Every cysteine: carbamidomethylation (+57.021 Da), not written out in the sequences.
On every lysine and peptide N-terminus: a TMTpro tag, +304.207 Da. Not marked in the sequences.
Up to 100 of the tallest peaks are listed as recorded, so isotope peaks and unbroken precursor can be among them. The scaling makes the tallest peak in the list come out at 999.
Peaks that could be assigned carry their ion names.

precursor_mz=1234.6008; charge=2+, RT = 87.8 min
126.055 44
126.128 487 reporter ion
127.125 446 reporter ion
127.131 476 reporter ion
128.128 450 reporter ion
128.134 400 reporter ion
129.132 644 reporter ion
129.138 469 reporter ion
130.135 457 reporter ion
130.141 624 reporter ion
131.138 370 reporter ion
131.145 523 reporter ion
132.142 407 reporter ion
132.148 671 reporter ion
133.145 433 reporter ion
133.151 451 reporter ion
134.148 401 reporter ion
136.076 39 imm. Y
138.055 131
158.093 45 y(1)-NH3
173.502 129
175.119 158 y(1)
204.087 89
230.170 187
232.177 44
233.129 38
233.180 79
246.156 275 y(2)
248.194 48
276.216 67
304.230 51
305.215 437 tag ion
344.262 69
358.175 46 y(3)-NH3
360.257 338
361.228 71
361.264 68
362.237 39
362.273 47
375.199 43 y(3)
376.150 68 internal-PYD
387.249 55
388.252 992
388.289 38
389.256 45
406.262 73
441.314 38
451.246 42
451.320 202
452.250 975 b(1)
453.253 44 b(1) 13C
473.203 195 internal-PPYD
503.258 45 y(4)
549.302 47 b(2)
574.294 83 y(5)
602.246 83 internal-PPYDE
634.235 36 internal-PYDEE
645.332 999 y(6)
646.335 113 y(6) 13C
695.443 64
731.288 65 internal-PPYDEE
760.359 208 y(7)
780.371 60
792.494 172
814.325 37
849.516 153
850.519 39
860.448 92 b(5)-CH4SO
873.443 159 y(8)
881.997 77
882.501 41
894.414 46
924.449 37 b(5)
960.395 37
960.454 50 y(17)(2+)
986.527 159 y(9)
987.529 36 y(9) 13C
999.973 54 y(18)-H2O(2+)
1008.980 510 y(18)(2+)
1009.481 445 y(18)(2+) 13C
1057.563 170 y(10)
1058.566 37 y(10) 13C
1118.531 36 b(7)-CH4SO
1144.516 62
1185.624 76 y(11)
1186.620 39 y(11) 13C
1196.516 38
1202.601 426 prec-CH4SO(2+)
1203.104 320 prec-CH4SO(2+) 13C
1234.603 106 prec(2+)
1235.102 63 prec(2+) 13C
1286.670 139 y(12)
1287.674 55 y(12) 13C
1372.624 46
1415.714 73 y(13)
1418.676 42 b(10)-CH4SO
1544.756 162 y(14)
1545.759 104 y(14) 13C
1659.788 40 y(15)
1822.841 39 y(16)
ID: M[+15.9949]PPYDEETQAIIDAAQEAR
Confidence: very strong
PTMs: oxidation on M1 | Theoretical neutral mass: 2467.1862 Da | Error: +0.4 ppm | Intensity explained: 80% | Cleavages seen: 18 of 18 | Source protein: Glucosidase 2 subunit beta (Prkcsh, F7EM53) | Location: 353-371 | Measured neutral mass: 2467.187 Da

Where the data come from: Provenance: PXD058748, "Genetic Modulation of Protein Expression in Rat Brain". The origin of the sample is Rattus norvegicus. Sample details: material: whole brain. Digestion: trypsin. Note that the data were acquired on Orbitrap Fusion with HCD fragmentation.